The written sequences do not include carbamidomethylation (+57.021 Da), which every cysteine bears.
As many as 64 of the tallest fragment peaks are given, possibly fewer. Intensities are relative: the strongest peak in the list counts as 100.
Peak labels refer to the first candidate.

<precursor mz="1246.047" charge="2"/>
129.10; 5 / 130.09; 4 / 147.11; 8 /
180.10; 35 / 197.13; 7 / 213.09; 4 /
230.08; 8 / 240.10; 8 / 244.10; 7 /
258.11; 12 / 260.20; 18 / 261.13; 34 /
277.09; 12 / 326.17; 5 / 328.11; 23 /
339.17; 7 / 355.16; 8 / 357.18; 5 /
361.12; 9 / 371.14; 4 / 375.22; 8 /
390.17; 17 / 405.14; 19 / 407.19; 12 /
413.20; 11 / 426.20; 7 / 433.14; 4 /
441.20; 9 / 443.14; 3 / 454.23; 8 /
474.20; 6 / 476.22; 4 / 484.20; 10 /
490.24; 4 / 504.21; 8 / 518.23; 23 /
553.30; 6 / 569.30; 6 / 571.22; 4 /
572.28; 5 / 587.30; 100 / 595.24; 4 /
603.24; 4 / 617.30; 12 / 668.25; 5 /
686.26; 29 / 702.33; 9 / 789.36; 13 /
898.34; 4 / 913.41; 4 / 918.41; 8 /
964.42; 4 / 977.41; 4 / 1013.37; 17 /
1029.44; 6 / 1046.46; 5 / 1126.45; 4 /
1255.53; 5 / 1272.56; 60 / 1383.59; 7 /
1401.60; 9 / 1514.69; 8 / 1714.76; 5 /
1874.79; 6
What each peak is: y1 = 147.11 | y2 = 260.20 | y3 = 375.22 | y5 = 587.30 | y6 = 702.33 | y7 = 789.36 | y8 = 918.41 | y9 = 1046.46 | y11 = 1272.56 | y12 = 1401.60 | y13 = 1514.69 | y15 = 1714.76 | y16 = 1874.79 | b2 = 261.13 | b3 = 390.17 | b4 = 518.23 | b5 = 617.30 | b8 = 977.41 | y1-H2O = 129.10 | y1-NH3 = 130.09 | y5-H2O = 569.30 | y9-NH3 = 1029.44 | y11-NH3 = 1255.53 | y12-H2O = 1383.59 | b2-CH4SO = 197.13 | b3-CH4SO = 326.17 | b4-CH4SO = 454.23 | b5-CH4SO = 553.30 | b8-CH4SO = 913.41 | int. DP = 213.09 | int. EQ-H2O = 240.10 | int. EQ = 258.11 | int. M[+15.9949]E = 277.09 | int. DPD = 328.11 | int. EQV-H2O = 339.17 | int. PEQ = 355.16 | int. EQV = 357.18 | int. CAE = 361.12 | int. M[+15.9949]EQ = 405.14 | int. PDDI = 441.20 | int. DPDD = 443.14 | int. CAEL = 474.20 | int. EPEQ = 484.20 | int. M[+15.9949]EQV = 504.21 | int. PEQESD = 686.26
Peptide: LM[+15.9949]EQVCAELEPEQESDPDDIK, secure
Modified residues: oxidation on M2 | Elemental formula: C102H163N25O43S2 | Calculated mass: 2490.0778 Da | Matched intensity: 80% | Bond coverage: 16 of 20 | Measured neutral mass: 2490.079 Da

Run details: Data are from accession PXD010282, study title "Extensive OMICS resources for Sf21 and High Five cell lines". Organisms in this study: Spodoptera frugiperda and Trichoplusia ni. Conditions of this sample: strain: Sf21; material: cells; extract: tryptic peptides, high pH reversed-phase prefractionated; method: MaxQuant Andromeda peak list, HCD FTMS. The proteins had been digested by trypsin. Fragments with a clear isotope pattern were recalculated as singly charged ions.